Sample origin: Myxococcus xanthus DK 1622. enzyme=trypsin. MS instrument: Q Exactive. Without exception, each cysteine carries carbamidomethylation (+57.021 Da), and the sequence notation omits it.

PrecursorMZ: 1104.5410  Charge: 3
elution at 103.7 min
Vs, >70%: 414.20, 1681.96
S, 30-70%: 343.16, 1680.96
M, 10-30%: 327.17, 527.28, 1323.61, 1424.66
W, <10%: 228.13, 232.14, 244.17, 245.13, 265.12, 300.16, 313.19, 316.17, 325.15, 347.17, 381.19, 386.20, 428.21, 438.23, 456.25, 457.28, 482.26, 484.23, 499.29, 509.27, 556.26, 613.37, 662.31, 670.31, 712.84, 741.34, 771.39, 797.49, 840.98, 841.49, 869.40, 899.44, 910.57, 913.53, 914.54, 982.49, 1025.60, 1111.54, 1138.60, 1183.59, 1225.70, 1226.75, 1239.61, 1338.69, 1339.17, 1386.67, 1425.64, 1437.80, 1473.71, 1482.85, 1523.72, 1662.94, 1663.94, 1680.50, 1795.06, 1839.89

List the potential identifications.
GFGFFQSKPATAFSPFAVTPDELGAAWHDGR
Assignment confidence: 99%

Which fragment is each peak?
232.14 y2, 347.17 y3, 484.23 y4, 556.26 b5, 662.31 y12 2+, 670.31 y5, 712.84 y13 2+, 741.34 y6, 869.40 y8, 899.44 b8, 982.49 y9, 1111.54 y10, 1239.61 b12, 1323.61 y12, 1386.67 b13, 1424.66 y13, 1473.71 b14, 1523.72 y14
Further peaks fit a co-eluting peptide: DVQAIPTGSISLDIALGVGGVPK, 2+, precursor 1104.12. Ions: 244.17 y2, 343.16 b3, 414.20 b4, 457.28 y5, 527.28 b5, 613.37 y7, 797.49 y9, 910.57 y10, 1025.60 y11, 1482.85 y16, 1680.96 y18